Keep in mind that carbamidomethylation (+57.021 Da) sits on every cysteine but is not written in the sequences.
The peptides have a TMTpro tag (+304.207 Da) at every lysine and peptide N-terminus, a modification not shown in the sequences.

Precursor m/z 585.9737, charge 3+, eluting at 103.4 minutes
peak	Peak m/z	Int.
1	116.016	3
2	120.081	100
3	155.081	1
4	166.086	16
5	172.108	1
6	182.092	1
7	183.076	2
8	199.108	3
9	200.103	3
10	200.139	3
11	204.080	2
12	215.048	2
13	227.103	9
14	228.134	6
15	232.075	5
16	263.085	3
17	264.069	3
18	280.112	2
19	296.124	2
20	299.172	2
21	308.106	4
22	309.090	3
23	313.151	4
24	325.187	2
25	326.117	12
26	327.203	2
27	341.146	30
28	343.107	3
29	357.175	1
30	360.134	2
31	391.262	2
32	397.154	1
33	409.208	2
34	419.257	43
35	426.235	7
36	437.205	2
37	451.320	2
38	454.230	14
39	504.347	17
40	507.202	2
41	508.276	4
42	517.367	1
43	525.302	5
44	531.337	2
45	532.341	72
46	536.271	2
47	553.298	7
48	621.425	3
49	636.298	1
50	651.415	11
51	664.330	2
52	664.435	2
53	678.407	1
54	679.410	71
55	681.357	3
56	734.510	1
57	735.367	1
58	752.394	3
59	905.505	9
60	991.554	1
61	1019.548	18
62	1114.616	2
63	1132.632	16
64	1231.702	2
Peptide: NLFPENLVQACF
ID confidence: very high, 99%
Modified residues: only the fixed ones
Molecular formula: C74[13C]7H123N17[15N]2O22S
Monoisotopic mass: 1754.8986 Da
Mass error: +0.4 ppm
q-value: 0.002
Neutral mass: 1754.899 Da
Stretches of unproven order: P4-E5
Assignments:
mz,ion
120.081,imm F
166.086,y(1)
172.108,internal-QA-28
199.108,internal-PE-28
200.103,internal-QA
200.139,internal-NL-28
204.080,internal-AC-28
227.103,internal-PE
228.134,internal-NL
232.075,internal-AC
299.172,internal-VQA
308.106,y(2)-18
326.117,y(2)
327.203,internal-NLV
341.146,internal-PEN
357.175,internal-ENL
360.134,internal-QAC
391.262,a(1)
397.154,y(3)
419.257,b(1)
454.230,internal-PENL
504.347,a(2)
507.202,y(4)-18
532.341,b(2)
553.298,internal-PENLV
651.415,a(3)
679.410,b(3)
681.357,internal-PENLVQ
905.505,b(5)
991.554,a(6)
1019.548,b(6)
1114.616,b(7)-18
1132.632,b(7)
1231.702,b(8)

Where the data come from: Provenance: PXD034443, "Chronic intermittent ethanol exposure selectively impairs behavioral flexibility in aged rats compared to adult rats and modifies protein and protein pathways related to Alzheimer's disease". The origin of the sample is Rattus norvegicus. Experimental condition: material: hippocampus; time: aged (70 weeks old at start); tmt mix: ethanol gavage and water gavage rats; fraction: 8. The digest was prepared with trypsin. Which instrument? Q Exactive HF.